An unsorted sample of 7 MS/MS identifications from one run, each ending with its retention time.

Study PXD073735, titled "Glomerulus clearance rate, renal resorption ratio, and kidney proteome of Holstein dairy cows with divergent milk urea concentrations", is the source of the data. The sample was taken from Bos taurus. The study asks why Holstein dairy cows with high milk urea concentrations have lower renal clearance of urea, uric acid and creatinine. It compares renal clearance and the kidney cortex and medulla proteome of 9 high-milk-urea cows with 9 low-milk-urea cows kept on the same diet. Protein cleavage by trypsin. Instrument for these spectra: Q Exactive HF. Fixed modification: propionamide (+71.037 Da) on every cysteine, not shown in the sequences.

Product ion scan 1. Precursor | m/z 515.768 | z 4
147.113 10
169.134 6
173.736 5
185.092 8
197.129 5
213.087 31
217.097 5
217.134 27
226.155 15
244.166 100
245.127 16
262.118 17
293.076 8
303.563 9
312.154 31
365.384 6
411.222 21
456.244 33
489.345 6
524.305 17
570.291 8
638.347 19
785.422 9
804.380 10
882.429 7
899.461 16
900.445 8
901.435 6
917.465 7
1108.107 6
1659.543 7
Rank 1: DPVVLNFNPFISFNPDPK (almost certain)
Interpreted peaks:
147.113,y1
169.134,internal PV-CO
185.092,a2
197.129,internal PV
213.087,b2
217.134,internal PF-CO
226.155,y2-H2O
244.166,y2
245.127,internal PF
262.118,internal NF
312.154,b3
411.222,b4
456.244,y4
524.305,b5
570.291,y5
638.347,b6
785.422,b7
804.380,y7
882.429,b8-NH3
899.461,b8
900.445,y8-NH3
917.465,y8
RT (min): 82.9

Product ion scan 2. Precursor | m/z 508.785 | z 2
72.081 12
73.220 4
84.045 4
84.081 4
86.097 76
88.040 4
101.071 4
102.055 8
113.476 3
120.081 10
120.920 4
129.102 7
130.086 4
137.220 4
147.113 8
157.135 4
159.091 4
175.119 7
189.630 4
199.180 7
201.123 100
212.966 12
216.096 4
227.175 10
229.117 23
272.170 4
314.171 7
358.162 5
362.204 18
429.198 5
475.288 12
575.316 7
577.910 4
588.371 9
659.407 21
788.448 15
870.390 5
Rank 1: DLEALLSQK (almost certain)
Interpreted peaks:
84.045,immonium E-H2O
84.081,immonium K-NH3
86.097,immonium L/I
88.040,a1
101.071,immonium Q
102.055,immonium E
129.102,y1-H2O
130.086,y1-NH3
147.113,y1
199.180,internal LL-CO
201.123,a2
216.096,internal SQ
227.175,internal LL
229.117,b2
314.171,internal LEA
358.162,b3
362.204,y3
429.198,b4
475.288,y4
588.371,y5
659.407,y6
788.448,y7
RT (min): 61.4

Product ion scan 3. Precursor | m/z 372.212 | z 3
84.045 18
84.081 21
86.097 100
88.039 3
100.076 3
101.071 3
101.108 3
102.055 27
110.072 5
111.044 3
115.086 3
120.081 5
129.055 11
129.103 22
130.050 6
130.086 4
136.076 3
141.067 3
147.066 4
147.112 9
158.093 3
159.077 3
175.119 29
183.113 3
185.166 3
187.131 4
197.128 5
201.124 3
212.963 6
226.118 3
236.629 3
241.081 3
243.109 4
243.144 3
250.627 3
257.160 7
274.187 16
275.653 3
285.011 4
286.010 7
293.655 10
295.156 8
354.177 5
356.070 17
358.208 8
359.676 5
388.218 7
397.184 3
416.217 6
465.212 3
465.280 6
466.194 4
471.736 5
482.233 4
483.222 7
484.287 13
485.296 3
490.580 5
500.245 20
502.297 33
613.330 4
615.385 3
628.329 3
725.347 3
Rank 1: KNQELEVVR (almost certain)
Interpreted peaks:
84.045,immonium E-H2O
84.081,immonium K-NH3
86.097,immonium L/I
101.071,immonium Q
101.108,a1
102.055,immonium E
158.093,y1-NH3
175.119,y1
187.131,y3^2
226.118,b2-NH3
243.109,internal NQ
243.144,b2
250.627,b4^2
257.160,y2-NH3
274.187,y2
354.177,b3-NH3
482.233,b4-H2O
483.222,b4-NH3
484.287,y4-H2O
500.245,b4
502.297,y4
613.330,b5
615.385,y5
725.347,b6-NH3
RT (min): 18.7

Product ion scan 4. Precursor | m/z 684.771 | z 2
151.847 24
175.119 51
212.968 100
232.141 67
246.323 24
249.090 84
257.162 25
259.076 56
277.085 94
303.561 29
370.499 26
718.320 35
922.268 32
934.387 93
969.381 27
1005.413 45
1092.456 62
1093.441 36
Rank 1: M[Oxidation]ESATDQDQDGR (almost certain)
Interpreted peaks:
175.119,y1
232.141,y2
249.090,a2
259.076,b2-H2O
277.085,b2
718.320,y6
934.387,y8
1005.413,y9
1092.456,y10
RT (min): 8.9

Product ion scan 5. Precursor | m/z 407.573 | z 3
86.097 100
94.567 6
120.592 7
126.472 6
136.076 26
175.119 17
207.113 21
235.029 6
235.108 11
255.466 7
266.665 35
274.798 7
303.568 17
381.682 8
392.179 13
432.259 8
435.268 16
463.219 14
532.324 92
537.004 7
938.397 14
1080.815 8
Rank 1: AYLDLLPFIR (almost certain)
Interpreted peaks:
86.097,immonium L/I
136.076,immonium Y
175.119,y1
207.113,a2
235.108,b2
266.665,y4^2
392.179,internal YLD
435.268,y3
463.219,b4
532.324,y4
RT (min): 81.1

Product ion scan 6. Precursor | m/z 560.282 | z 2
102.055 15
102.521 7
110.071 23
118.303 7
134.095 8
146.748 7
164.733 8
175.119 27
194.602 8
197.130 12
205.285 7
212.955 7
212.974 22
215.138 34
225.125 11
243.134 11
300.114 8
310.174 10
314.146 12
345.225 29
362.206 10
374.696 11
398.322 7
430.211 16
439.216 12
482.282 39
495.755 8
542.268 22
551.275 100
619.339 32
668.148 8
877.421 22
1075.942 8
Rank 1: ELEEHHGIR (almost certain)
Interpreted peaks:
102.055,a1
110.071,immonium H
175.119,y1
215.138,a2
225.125,b2-H2O
243.134,b2
310.174,y5^2
345.225,y3
374.696,y6^2
430.211,y7-H2O^2
439.216,y7^2
482.282,y4
495.755,y8^2
551.275,prec-H2O^2
619.339,y5
877.421,y7
RT (min): 10.6

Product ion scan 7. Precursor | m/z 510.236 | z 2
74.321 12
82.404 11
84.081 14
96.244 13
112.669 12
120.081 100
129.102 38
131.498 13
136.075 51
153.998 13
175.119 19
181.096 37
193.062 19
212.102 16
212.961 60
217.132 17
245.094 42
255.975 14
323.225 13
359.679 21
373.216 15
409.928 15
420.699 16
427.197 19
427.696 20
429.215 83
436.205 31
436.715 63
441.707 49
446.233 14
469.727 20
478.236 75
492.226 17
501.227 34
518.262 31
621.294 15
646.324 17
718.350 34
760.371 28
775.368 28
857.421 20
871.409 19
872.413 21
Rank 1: M[Oxidation]PGPTM[Oxidation]TPR (almost certain)
Interpreted peaks:
175.119,y1
181.096,b2-CH4SO
245.094,b2
359.679,y6^2
373.216,y3
436.715,y8^2
478.236,prec-CH4SO^2
501.227,prec-H2O^2
621.294,y5
718.350,y6
775.368,y7
872.413,y8
RT (min): 12.3